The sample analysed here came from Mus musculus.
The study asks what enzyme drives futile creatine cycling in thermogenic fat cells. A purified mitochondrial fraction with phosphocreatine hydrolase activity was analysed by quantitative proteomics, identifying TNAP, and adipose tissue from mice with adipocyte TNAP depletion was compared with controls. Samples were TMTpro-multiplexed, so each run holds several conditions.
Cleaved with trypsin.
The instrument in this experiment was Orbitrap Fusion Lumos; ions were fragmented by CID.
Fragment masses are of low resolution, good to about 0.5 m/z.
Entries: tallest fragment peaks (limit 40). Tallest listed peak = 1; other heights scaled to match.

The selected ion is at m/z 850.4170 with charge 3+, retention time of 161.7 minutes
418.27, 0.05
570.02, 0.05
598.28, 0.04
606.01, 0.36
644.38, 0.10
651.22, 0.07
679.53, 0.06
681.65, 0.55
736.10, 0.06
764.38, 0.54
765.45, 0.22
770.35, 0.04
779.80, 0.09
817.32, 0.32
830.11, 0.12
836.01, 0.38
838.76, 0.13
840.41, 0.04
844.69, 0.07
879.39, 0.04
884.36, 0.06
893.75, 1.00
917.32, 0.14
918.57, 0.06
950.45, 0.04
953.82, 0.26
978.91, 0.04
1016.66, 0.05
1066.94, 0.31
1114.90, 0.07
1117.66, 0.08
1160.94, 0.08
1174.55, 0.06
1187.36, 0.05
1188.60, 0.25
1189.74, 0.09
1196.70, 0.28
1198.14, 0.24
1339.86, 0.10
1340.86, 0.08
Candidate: not identified